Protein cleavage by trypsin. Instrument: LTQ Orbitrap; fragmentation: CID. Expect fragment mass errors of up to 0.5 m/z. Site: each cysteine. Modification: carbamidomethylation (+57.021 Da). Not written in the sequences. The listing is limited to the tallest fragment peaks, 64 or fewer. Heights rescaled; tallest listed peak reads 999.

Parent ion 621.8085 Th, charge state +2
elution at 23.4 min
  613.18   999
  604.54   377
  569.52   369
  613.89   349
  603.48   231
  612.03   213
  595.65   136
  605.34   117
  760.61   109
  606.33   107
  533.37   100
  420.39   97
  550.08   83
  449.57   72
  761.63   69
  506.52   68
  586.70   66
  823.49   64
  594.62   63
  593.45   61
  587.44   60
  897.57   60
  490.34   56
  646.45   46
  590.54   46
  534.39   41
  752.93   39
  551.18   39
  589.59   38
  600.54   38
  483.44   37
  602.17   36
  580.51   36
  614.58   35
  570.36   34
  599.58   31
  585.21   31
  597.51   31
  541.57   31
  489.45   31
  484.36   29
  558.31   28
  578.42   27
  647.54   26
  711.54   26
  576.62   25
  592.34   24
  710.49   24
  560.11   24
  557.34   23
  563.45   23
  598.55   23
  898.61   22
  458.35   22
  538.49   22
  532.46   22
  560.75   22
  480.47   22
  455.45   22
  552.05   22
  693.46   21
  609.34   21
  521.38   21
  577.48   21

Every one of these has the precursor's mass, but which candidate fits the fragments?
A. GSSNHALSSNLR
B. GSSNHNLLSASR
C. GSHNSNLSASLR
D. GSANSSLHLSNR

GSSNHNLLSASR (B). Match counts for b and y ions: 10 for A, 14 for B, 9 for C and 4 for D.

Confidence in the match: highly likely, 90%
Fragment assignments: y4 (420.39); y5 (533.37); y5+i (534.39); y10²⁺ (550.08); precursor-H2O²⁺ (613.18); y6 (646.45); b7 (710.49); y7 (760.61); y7+i (761.63); b8 (823.49); y8 (897.57); y8+i (898.61)